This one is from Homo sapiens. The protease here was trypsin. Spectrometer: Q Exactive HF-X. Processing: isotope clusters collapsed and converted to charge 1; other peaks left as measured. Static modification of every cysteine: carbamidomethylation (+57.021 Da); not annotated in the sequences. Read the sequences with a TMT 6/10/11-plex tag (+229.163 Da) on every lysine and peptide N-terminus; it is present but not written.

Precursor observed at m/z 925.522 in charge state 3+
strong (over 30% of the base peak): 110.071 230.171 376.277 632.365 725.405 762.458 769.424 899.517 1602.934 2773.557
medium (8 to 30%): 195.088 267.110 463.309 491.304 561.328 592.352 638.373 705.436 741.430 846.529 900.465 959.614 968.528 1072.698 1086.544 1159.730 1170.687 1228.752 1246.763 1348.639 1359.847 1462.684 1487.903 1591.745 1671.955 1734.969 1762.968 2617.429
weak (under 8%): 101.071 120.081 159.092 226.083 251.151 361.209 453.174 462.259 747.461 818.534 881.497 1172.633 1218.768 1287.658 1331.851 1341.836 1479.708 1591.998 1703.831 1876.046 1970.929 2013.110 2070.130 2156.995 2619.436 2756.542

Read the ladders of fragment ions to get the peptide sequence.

At charge 3+, a precursor m/z of 925.522 gives a neutral mass of 2773.544 Da.

y ladder (C-terminus first), start = water + proton (19.018):
y1 376.277: +357.259 = K(+229.16)
y2 463.309: +87.032 = S
y3 592.352: +129.043 = E
y4 705.436: +113.084 = L/I
y5 762.458: +57.022 = G
y6 899.517: +137.059 = H
y8 1172.633: +273.116 = a gap consistent with C(+57.02) + L/I, or S + W
y9 1287.658: +115.025 = D
Gap between the last y ion and the whole peptide (MH+): 1486.89 = a gap that this step does not resolve

Take a proton (1.007) as the start and read the b series from the N-terminus:
b2 747.461: +746.454 = a gap consistent with C(+57.02) + K(+229.16), after taking off the terminal +229.16
b3 846.529: +99.068 = V
b4 959.614: +113.085 = L/I
b5 1072.698: +113.084 = L/I
b6 1159.730: +87.032 = S
b7 1246.763: +87.033 = S
b8 1359.847: +113.084 = L/I
b9 1487.903: +128.056 = Q
b10 1602.934: +115.031 = D
b11 1762.968: +160.034 = C(+57.02)
b12 1876.046: +113.078 = L/I
b13 2013.110: +137.064 = H
b14 2070.130: +57.020 = G

Combined: <gap 746.454>VLLSSLQDCLHGLESK. These steps give only the mass of each gap. L stands for leucine or isoleucine, which have the same mass.

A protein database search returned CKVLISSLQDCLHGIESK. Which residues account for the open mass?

746.454 = [+229.1629]-C[+57.0215]K[+229.1629] (calculated 746.451)
Its calculated mass is 2773.544 Da, and the precursor gives 2773.544.

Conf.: 0.99
Assigned peaks: 101.071 Imm-Q, 110.071 Imm-H, 195.088 internal HG, 230.171 cleaved tag, 251.151 internal LH, 376.277 y1, 463.309 y2, 592.352 y3, 705.436 y4, 747.461 b2, 762.458 y5, 818.534 a3, 846.529 b3, 899.517 y6, 959.614 b4, 1072.698 b5, 1159.730 b6, 1172.633 y8, 1218.768 a7, 1228.752 b7-18, 1246.763 b7, 1287.658 y9, 1331.851 a8, 1341.836 b8-18, 1359.847 b8, 1487.903 b9, 1602.934 b10, 1734.969 a11, 1762.968 b11, 1876.046 b12, 2013.110 b13, 2070.130 b14